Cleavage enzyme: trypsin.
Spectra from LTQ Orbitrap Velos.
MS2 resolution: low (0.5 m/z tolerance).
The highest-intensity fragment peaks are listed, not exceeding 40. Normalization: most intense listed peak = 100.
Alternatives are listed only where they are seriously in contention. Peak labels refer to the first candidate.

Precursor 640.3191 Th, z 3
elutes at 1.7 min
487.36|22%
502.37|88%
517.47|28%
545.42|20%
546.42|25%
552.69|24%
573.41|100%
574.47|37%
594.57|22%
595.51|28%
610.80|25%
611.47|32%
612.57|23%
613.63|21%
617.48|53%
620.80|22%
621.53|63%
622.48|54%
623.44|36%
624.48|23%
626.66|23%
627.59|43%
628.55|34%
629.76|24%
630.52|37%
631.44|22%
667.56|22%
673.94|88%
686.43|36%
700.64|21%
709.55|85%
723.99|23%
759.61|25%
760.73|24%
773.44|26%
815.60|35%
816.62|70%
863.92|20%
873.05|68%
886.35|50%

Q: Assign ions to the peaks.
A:
y4 502.37
y5 +A 573.41
y6 +L 686.43
y7 +E 815.60
b4 487.36
b7 +SAQ 773.44
b10^2+ +LFA 552.69
b11^2+ +E 617.48
b13^2+ +LA 709.55
b15^2+ +DV 816.62
b16^2+ +I 873.05
b13-18^2+ 700.64
y9^2+ or b9^2+ 517.47
b8 or y8 886.35
y5 M+1 574.47

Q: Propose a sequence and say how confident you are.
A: DNQESAQLFAELADVIR
Confidence in the match: firm